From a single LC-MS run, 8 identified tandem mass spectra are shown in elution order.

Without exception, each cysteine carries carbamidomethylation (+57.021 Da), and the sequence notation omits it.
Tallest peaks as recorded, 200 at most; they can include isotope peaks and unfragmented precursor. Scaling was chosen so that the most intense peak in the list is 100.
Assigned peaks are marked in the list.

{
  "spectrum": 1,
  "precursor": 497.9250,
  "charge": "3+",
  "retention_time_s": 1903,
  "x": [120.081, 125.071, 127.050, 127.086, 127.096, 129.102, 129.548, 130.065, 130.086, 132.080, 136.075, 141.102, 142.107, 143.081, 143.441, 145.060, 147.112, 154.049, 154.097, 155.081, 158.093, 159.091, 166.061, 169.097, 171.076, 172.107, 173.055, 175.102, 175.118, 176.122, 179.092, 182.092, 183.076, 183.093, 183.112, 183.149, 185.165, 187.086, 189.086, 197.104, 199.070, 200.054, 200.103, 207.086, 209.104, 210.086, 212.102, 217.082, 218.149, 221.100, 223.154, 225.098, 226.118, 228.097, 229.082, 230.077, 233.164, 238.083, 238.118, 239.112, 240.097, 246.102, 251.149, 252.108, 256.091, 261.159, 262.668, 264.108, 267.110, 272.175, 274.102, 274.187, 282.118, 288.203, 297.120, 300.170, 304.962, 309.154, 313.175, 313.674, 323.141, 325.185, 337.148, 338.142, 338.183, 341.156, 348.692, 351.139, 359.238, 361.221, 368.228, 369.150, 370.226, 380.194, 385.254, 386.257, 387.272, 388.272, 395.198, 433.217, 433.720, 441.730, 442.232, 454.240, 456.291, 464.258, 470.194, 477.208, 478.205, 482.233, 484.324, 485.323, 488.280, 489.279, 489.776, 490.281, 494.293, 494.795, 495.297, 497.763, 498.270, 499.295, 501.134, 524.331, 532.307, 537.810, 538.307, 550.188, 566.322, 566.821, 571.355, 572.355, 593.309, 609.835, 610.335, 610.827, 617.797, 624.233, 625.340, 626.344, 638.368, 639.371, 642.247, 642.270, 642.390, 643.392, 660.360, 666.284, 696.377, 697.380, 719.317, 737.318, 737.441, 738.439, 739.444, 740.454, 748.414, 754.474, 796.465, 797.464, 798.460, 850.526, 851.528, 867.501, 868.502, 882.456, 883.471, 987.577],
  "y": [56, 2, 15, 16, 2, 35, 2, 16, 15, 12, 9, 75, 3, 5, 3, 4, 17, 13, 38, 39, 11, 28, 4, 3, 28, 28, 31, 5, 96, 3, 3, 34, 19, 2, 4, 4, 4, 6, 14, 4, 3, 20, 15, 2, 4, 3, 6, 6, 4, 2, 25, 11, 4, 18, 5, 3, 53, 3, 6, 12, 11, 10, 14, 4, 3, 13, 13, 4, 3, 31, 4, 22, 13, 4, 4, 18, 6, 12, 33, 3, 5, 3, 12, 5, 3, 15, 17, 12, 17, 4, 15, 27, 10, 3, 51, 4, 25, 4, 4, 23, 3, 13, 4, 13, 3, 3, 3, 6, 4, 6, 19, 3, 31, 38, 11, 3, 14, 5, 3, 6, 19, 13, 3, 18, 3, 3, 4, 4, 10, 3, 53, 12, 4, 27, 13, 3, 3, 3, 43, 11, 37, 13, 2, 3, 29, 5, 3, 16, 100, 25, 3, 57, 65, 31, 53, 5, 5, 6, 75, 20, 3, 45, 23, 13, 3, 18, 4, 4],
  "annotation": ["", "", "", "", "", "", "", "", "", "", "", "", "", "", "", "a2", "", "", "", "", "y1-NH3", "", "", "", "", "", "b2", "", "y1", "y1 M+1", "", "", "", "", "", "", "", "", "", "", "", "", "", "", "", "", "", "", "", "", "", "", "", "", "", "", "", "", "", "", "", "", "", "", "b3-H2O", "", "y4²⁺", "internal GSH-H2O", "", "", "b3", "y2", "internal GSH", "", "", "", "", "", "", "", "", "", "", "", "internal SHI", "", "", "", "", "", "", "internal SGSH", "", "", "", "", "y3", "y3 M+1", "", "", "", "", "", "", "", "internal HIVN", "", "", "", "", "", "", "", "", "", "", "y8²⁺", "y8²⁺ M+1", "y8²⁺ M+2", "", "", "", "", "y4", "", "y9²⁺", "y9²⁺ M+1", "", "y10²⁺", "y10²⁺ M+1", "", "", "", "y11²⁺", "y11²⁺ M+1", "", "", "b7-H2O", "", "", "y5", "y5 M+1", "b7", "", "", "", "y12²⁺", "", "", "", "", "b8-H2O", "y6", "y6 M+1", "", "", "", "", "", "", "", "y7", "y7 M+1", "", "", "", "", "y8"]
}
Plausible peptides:
1) GN[Deamidated]TSGSHIVNHLVR (confident, 98%)
PTMs: deamidation on N2 | Elemental formula: C62H102N22O21 | Precursor error: -3.9 ppm | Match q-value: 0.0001 | Neutral mass: 1490.753 Da | Residues the ladder does not order: G1-N2

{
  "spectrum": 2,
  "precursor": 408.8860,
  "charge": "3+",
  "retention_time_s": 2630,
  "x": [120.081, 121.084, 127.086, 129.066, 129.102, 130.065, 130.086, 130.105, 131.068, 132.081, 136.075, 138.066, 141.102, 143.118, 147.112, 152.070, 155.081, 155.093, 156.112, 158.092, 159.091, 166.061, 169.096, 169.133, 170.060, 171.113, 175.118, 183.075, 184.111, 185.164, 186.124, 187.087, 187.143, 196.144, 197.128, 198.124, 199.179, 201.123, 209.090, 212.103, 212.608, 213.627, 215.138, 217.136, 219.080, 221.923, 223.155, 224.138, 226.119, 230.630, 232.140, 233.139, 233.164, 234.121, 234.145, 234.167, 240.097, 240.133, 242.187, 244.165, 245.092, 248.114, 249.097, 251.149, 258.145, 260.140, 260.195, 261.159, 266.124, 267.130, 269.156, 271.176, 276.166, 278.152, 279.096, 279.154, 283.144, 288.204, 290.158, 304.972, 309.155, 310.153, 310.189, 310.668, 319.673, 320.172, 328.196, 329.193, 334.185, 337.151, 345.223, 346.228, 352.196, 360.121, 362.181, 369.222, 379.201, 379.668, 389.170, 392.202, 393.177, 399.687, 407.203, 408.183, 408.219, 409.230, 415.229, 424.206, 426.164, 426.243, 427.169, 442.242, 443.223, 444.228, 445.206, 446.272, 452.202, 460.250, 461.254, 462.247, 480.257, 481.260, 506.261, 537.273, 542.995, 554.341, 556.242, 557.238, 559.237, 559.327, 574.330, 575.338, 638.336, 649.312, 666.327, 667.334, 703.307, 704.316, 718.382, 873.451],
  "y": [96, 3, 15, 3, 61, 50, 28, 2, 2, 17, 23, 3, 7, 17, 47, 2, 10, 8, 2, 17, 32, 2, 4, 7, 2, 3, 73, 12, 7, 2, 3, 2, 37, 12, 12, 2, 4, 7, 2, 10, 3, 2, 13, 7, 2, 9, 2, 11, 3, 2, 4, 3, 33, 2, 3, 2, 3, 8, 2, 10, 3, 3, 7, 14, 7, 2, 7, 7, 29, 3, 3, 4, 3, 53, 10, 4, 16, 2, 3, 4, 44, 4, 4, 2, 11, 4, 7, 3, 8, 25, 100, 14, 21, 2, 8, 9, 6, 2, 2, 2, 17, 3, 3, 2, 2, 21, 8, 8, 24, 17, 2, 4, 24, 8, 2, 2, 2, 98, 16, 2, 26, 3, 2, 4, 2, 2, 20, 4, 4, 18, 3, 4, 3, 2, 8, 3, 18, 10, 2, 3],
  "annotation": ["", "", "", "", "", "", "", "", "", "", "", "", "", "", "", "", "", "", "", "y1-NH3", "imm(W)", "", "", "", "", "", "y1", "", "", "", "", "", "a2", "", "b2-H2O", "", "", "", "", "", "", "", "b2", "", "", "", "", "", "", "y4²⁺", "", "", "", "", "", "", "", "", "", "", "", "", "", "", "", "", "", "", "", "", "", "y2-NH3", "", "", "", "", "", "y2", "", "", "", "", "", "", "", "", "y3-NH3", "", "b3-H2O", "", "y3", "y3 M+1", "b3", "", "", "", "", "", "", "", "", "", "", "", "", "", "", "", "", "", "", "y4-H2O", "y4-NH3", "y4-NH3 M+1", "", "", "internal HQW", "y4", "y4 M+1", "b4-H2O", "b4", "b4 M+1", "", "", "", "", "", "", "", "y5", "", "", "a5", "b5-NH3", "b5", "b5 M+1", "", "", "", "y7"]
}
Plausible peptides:
1) TLHQWVN[Deamidated]GIR (confident, 99%)
PTMs: deamidation on N7 | Elemental formula: C55H85N17O15 | Precursor error: -4.0 ppm | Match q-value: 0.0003 | Neutral mass: 1223.636 Da | Residues the ladder does not order: T1-L2

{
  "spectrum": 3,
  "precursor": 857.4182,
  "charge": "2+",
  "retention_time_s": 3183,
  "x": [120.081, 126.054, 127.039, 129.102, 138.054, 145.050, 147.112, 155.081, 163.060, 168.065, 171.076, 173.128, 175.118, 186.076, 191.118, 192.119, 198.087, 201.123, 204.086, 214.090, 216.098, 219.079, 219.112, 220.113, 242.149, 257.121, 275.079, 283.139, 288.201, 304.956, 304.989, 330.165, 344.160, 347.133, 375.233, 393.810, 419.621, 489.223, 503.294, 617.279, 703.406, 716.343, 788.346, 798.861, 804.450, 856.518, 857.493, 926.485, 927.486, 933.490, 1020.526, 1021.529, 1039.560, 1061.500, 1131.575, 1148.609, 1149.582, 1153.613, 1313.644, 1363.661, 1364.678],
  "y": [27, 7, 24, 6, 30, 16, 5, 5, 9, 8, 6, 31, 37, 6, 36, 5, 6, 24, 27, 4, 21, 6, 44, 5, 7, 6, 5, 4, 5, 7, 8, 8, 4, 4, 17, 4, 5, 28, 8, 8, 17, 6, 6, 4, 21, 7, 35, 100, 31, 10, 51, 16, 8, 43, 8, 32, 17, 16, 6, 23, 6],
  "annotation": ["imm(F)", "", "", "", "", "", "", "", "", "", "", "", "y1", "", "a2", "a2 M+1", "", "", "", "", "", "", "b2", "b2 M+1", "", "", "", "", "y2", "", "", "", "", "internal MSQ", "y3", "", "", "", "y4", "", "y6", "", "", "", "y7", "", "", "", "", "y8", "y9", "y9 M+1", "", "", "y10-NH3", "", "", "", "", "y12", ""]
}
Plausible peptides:
1) AFMSQQSETSLQSIR via the M+1 peak (confident, 99%)
PTMs: none | Elemental formula: C71H117N21O26S | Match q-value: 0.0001 | Neutral mass: 1712.822 Da (M+1 peak) | Residues the ladder does not order: A1-F2, S4-Q6, S10-L11

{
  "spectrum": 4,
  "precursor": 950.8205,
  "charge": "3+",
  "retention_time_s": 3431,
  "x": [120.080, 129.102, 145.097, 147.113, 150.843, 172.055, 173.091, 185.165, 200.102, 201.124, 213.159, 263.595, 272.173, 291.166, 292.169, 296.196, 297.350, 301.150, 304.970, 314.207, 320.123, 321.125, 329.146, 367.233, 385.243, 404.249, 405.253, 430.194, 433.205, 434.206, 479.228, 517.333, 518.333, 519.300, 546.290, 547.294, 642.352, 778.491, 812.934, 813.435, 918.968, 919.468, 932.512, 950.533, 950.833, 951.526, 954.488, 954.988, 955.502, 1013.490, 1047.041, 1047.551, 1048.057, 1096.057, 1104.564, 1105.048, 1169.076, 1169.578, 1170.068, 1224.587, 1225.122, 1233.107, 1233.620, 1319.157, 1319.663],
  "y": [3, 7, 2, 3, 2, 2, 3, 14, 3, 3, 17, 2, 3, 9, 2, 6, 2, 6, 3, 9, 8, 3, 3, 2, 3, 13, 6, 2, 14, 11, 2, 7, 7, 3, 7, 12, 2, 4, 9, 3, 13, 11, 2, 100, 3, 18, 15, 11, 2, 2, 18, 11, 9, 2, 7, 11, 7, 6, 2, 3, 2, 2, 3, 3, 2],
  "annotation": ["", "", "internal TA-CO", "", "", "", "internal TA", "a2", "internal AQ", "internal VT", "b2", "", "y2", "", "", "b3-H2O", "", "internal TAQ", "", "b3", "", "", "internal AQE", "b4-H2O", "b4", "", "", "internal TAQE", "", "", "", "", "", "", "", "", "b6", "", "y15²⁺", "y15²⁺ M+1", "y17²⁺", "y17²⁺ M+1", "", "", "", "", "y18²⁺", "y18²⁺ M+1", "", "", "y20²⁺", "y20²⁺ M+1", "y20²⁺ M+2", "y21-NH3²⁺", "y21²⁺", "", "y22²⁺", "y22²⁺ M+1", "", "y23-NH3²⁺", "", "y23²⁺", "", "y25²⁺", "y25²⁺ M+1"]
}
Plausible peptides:
1) IVTAQEN[Deamidated]GKAPDVQTVAGEVMGPQRPR via the M+1 peak (probable, 90%)
PTMs: deamidation on N7 | Elemental formula: C120H201N37O41S | Neutral mass: 2849.440 Da (M+1 peak) | Residues the ladder does not order: I1-V2, G8-K9, P11-D12, V13-R25, P26-R27

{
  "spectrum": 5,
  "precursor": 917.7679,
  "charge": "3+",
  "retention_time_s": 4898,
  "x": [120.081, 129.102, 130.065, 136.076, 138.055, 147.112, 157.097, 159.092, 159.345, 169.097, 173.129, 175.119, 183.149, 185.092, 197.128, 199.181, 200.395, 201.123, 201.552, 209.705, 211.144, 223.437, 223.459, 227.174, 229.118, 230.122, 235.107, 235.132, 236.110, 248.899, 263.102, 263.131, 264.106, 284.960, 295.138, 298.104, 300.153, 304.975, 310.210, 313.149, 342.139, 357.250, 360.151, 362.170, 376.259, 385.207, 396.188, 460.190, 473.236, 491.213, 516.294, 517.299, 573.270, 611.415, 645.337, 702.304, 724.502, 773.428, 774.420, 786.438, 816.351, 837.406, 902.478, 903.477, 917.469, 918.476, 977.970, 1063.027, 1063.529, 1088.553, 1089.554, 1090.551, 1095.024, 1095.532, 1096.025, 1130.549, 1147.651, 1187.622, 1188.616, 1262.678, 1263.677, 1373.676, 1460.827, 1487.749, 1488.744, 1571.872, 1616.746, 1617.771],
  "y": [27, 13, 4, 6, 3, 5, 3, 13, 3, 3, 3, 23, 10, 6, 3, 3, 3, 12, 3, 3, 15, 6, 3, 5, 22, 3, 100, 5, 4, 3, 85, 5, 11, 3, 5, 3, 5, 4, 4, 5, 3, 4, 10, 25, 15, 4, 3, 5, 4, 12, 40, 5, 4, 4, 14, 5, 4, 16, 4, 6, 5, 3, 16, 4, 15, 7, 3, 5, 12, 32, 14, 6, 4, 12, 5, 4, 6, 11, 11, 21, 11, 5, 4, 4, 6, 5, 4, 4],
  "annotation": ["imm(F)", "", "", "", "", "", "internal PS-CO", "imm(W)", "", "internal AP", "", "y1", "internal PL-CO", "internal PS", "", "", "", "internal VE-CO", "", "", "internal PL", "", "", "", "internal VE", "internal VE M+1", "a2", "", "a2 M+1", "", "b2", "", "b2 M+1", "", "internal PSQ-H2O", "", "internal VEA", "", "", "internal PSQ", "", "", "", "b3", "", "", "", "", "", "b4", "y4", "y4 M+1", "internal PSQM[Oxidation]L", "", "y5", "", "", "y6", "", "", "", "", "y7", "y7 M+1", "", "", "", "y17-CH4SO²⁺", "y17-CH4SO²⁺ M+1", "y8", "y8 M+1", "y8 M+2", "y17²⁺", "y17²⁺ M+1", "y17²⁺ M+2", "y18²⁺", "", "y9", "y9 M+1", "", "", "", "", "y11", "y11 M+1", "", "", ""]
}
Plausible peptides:
1) DFVEAPSQM[Oxidation]LENWVWEKEPLMR via the M+1 peak (confident, 98%)
PTMs: oxidation on M9 | Elemental formula: C124H184N30O37S2 | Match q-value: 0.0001 | Neutral mass: 2750.282 Da (M+1 peak) | Residues the ladder does not order: D1-F2, P6-E11, N12-W13, P19-M21

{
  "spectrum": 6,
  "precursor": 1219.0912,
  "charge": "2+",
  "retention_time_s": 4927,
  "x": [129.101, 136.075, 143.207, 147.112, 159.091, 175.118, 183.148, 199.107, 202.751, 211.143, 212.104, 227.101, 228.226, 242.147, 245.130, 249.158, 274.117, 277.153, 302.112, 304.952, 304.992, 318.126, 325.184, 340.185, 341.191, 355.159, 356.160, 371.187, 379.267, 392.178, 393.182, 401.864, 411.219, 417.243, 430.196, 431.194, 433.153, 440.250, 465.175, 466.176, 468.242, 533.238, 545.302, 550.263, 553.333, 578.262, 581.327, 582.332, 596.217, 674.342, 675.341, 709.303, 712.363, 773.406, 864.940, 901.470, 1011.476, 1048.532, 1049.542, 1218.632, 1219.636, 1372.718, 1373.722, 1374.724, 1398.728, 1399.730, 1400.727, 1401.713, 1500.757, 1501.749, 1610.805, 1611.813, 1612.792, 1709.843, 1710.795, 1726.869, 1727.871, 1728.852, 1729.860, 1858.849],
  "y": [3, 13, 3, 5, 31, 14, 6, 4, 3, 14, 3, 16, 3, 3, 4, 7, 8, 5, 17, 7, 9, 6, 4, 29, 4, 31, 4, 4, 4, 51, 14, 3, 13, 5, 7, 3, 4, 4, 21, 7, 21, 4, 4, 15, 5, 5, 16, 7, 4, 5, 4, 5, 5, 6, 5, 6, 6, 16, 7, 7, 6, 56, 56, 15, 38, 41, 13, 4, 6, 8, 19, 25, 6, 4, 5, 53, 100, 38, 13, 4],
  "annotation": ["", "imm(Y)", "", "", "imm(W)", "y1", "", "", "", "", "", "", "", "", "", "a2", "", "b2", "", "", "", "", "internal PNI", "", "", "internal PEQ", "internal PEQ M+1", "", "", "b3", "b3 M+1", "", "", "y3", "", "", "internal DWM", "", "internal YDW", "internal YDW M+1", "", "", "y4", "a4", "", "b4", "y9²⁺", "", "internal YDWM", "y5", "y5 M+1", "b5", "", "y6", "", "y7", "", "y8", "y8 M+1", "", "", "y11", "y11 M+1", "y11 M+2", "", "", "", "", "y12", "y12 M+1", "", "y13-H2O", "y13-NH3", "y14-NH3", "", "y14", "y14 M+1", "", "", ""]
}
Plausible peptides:
1) IYDWMPEQPNIFQVEQLER via the M+2 peak (confident, 99%)
PTMs: none | Elemental formula: C111H163N27O33S | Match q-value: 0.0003 | Neutral mass: 2436.168 Da (M+2 peak) | Residues the ladder does not order: I1-Y2, P6-E7, P9-N10, L17-E18

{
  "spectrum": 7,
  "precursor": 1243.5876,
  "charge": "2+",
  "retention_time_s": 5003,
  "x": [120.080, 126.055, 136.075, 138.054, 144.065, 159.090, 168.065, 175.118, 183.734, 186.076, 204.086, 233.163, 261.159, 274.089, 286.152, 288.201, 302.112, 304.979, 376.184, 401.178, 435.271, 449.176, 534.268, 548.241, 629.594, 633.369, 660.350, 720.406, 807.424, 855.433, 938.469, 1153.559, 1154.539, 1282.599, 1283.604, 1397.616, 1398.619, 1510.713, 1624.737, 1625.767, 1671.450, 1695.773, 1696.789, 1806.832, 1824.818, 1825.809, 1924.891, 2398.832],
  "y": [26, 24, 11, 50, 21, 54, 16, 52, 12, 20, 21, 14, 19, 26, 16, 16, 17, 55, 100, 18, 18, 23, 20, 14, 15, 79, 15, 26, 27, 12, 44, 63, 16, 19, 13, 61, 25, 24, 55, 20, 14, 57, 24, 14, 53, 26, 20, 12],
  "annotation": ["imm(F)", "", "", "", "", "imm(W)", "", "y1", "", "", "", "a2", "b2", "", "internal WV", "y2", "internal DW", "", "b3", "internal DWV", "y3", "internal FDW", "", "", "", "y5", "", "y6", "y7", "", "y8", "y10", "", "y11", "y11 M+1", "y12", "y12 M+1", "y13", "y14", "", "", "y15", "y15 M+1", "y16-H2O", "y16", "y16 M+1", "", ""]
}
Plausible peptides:
1) IFDWVEANLDESQMSSPTFLR via the M+1 peak (confident, 99%)
PTMs: none | Elemental formula: C111H165N27O36S | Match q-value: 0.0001 | Neutral mass: 2485.161 Da (M+1 peak) | Residues the ladder does not order: I1-F2, W4-V5, S12-Q13, P17-T18

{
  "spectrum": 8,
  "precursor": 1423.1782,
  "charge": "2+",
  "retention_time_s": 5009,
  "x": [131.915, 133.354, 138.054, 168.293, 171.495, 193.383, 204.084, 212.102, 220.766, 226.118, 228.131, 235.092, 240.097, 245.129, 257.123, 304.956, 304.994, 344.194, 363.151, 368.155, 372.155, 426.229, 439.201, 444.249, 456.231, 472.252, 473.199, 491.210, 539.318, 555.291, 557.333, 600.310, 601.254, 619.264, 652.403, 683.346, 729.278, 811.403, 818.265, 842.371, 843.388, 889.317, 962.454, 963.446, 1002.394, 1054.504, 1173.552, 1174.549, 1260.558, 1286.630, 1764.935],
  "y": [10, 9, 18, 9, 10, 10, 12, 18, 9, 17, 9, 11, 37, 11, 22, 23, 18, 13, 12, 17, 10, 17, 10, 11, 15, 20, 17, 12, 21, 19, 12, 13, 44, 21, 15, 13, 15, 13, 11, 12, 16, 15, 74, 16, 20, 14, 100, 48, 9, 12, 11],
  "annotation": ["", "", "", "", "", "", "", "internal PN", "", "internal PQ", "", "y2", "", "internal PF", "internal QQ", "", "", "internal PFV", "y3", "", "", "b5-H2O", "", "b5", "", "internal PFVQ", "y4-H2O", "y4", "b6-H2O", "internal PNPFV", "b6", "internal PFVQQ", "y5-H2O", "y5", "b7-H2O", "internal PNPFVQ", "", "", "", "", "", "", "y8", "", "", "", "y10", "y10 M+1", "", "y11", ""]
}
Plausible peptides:
1) GTSVVLICPQDGMEAIPNPFVQQQDT via the M+1 peak (probable, 90%)
PTMs: only the fixed ones | Elemental formula: C122H194N32O42S2 | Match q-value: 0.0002 | Neutral mass: 2844.342 Da (M+1 peak) | Residues the ladder does not order: G1-V5, I7-A15, P17-N18, P19-V21, D25-T26

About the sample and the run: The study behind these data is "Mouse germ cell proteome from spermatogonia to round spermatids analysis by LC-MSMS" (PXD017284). Sampled organism(s): Mus musculus. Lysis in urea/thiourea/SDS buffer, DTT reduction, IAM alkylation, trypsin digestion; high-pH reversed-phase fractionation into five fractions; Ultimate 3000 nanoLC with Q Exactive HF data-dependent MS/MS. Sample conditions: material: male germ cells; fraction: fraction 3. Protease: trypsin. Peptides were fragmented with HCD and the spectra were recorded on Q Exactive HF.